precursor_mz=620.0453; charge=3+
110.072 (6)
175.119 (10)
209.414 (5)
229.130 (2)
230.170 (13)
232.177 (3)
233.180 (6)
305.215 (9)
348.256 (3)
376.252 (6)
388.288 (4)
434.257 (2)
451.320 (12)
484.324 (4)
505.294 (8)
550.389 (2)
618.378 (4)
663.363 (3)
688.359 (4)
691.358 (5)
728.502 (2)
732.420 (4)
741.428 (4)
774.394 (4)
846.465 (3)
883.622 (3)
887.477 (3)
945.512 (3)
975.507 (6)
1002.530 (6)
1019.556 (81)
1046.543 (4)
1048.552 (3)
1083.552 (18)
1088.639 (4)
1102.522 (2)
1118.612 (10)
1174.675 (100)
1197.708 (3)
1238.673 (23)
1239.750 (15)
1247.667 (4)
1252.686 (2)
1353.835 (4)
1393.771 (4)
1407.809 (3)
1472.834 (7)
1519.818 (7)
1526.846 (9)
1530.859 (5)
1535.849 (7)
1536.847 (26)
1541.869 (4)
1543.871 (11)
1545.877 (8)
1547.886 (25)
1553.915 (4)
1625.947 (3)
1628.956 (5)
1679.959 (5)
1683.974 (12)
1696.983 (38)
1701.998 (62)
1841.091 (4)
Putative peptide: [+304.2071]-AELNNEK[+304.2071]K[+304.2071]
Conf.: 90%
Molecular formula: C63[13C]21H143N15[15N]6O24
Calculated monoisotopic mass: 1857.1141 Da
Share of listed intensity explained: 10%
Backbone bonds with an ion: 7 of 7
Taxon: Python bivittatus
Neutral mass: 1857.114 Da
Stretches of unproven order: none
Matched peaks: whole tag = 305.215, a1 = 348.256, b1 = 376.252, y1 = 451.320, b2 = 505.294, b3 = 618.378, b4 = 732.420, b5 = 846.465, y2 = 883.622, b6 = 975.507, y6 = 1353.835, b7 = 1407.809

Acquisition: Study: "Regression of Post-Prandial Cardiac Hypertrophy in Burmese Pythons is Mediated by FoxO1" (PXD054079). In terms of species, the sample is from Python bivittatus. Sample conditions: material: heart ventricle tissue; mixed: pooled feeding timepoints (TMT multiplex). The protease used was trypsin. For these measurements the instrument was Q Exactive HF-X. Fragment m/z values are singly charged equivalents where a charge could be assigned, and as recorded otherwise.